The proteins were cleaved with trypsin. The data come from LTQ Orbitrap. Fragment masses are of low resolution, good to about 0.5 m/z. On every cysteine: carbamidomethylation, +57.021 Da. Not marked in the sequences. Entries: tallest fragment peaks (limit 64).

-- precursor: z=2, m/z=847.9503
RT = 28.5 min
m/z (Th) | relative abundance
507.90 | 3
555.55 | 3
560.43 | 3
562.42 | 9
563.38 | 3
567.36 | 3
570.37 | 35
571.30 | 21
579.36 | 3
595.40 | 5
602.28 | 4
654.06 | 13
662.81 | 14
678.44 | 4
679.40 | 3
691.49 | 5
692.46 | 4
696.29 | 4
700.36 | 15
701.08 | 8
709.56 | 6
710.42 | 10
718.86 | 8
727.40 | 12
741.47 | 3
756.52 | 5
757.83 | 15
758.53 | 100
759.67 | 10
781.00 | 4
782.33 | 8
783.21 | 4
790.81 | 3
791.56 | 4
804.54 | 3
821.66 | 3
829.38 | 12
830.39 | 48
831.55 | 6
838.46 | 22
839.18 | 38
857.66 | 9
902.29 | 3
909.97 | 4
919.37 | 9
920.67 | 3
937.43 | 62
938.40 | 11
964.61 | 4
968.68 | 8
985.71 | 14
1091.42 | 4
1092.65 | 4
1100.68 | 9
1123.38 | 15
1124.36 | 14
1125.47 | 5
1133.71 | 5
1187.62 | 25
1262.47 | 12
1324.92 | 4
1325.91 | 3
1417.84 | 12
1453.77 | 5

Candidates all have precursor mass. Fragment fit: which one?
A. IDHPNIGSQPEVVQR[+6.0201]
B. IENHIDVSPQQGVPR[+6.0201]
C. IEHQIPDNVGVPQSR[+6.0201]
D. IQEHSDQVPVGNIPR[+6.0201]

The answer is D.

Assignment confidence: very strong, 99%
Fragment assignments: 562.42 y5 | 563.38 y5 M+1 | 567.36 a5 | 595.40 b5 | 654.06 y12-H2O²⁺ | 710.42 b6 | 727.40 y13²⁺ | 741.47 y7-NH3 | 758.53 y7 | 759.67 y7 M+1 | 791.56 y14²⁺ | 838.46 b7 | 839.18 parent-H2O²⁺ | 857.66 y8 | 937.43 b8 | 938.40 b8 M+1 | 968.68 y9-NH3 | 985.71 y9 | 1100.68 y10 | 1133.71 b10 | 1187.62 y11 | 1324.92 y12 | 1325.91 y12 M+1 | 1417.84 b13 | 1453.77 y13